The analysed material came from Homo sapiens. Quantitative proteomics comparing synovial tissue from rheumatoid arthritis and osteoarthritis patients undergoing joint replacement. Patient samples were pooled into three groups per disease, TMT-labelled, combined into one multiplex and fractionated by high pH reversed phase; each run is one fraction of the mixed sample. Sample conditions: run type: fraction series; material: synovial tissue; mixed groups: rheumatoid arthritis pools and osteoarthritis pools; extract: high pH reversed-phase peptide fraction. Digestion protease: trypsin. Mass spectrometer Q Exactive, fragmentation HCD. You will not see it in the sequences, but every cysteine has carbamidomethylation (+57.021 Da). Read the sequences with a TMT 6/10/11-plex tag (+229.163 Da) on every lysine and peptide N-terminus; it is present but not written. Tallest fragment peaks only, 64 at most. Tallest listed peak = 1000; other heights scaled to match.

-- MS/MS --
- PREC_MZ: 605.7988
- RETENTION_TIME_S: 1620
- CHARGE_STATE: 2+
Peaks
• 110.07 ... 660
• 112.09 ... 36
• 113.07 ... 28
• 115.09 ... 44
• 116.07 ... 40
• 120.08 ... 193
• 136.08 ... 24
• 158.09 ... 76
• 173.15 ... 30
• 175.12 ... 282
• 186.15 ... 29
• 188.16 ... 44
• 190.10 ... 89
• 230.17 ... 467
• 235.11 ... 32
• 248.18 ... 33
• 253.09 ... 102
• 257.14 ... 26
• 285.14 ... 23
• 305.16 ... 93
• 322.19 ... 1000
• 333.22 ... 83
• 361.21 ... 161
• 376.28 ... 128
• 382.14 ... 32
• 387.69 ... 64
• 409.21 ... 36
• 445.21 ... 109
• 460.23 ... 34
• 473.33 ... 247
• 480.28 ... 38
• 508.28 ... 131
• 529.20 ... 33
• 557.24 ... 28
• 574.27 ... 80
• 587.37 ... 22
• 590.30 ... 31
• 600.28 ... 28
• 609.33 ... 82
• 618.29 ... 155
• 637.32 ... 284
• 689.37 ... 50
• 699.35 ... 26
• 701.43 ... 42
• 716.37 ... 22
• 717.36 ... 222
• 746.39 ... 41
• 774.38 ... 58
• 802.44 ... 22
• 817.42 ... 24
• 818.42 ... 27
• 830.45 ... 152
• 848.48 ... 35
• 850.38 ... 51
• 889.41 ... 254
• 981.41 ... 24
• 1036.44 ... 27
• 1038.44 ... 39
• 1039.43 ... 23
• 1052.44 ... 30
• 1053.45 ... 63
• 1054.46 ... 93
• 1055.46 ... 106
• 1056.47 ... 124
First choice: MFEHDFR
ID confidence: firm
Lower-ranked matches: none found
PTMs: only the fixed ones
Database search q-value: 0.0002
From protein: Versican core protein (VCAN, P13611)
Position in protein: 3232-3238
Observed mass: 1209.583 Da
Residues the ladder does not order: none
Fragment ions: y1 (175.12), y2 (322.19), y4 (574.27), y6 (850.38), b1 (361.21), b2 (508.28), b3 (637.32), b4 (774.38), b4++ (387.69), b5 (889.41), b5++ (445.21), y1-NH3 (158.09), y2-NH3 (305.16), y4-NH3 (557.24), a1 (333.22), a2 (480.28), a3 (609.33), a4 (746.39), internal HD (253.09), internal FEHD (529.20), H immonium (110.07), R-NH3 immonium (112.09), F immonium (120.08), whole tag (230.17)